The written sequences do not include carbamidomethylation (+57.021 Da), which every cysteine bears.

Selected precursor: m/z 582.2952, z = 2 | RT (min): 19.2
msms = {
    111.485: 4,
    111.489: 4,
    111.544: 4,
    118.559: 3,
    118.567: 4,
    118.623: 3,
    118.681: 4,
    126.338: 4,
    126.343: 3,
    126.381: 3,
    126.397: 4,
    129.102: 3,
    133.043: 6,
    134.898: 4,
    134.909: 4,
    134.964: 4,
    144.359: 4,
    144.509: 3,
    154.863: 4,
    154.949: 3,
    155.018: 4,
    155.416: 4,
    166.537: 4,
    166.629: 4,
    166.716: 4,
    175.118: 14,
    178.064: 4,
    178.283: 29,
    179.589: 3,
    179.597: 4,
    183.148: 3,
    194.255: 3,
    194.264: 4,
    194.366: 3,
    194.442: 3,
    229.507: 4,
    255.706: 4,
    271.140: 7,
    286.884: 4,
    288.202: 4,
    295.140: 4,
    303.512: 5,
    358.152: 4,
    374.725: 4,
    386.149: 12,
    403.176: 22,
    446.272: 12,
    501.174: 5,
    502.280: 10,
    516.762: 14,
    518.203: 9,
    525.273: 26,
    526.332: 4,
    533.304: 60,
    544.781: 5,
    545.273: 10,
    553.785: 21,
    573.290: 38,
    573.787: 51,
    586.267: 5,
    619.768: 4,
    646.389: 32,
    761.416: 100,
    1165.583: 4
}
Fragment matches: a1 at 133.043 | y1 at 175.118 | y2 at 288.202 | b2-NH3 at 386.149 | b2 at 403.176 | y4 at 446.272 | b3-NH3 at 501.174 | y8^2+ at 502.280 | b3 at 518.203 | y5 at 533.304 | precursor-H2O^2+ at 573.290 | precursor-NH3^2+ at 573.787 | y6 at 646.389 | y7 at 761.416
Top hit: CK(gg)DISSALR (almost certain)
Modified residues: a diglycine remnant of ubiquitin on K2; Monoisotopic mass: 1162.5765 Da; Protein: Ribonuclease inhibitor (RNH1, P13489); Protein's organism: Homo sapiens; Observed mass: 1162.576 Da

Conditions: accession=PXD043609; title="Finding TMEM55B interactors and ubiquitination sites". This sample is of Homo sapiens origin. Conditions of this sample: strain: U2OS; material: cells; genotype: overexpression of TMEM55B-GFP; extract: GFP immunoprecipitation, gel bands. Proteolytic enzyme: trypsin. The instrument was Orbitrap Fusion Lumos, and the fragmentation method was HCD.